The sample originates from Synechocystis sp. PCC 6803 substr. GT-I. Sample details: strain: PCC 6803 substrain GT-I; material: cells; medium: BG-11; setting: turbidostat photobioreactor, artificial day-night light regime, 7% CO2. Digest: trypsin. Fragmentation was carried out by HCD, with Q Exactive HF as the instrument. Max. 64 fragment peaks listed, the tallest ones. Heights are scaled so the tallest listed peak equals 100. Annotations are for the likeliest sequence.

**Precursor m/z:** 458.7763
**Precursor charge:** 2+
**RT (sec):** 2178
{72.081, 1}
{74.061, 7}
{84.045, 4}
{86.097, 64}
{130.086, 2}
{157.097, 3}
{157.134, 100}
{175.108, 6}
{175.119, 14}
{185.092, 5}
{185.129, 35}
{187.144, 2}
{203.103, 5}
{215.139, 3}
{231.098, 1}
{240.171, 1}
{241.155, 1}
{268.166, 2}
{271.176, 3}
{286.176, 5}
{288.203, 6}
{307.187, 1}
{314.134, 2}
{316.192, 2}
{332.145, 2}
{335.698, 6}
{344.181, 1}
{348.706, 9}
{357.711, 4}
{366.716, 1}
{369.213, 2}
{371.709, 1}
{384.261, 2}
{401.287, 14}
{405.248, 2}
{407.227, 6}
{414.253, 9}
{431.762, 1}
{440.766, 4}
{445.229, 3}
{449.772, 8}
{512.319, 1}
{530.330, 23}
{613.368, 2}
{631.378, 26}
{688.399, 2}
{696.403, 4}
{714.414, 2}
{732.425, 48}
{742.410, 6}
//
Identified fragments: {"imm T": 74.061, "imm E-H2O": 84.045, "imm L/I": 86.097, "a2": 157.134, "internal-TT-CO": 175.108, "y1": 175.119, "internal-TT-H2O": 185.092, "b2": 185.129, "internal-LT-CO": 187.144, "internal-TT": 203.103, "internal-LT": 215.139, "internal-TE": 231.098, "b3-H2O": 268.166, "y2-NH3": 271.176, "b3": 286.176, "y2": 288.203, "y5-H2O²⁺": 307.187, "internal-TTE-H2O": 314.134, "y5²⁺": 316.192, "internal-TTE": 332.145, "internal-TEL": 344.181, "y6-H2O²⁺": 357.711, "y6²⁺": 366.716, "b4-H2O": 369.213, "y3-NH3": 384.261, "y3": 401.287, "y7-H2O²⁺": 414.253, "internal-LTTE": 445.229, "parent-H2O²⁺": 449.772, "y4-H2O": 512.319, "y4": 530.330, "y5-H2O": 613.368, "y5": 631.378, "y6-H2O": 714.414, "y6": 732.425}
Match: ALTTELIR
Estimated confidence: 99%
Close rivals: none
Modifications: none
Chemical formula: C40H73N11O13
Explained intensity: 89%
Backbone bonds with an ion: 6 of 7
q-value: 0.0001
Taxon: Synechocystis sp.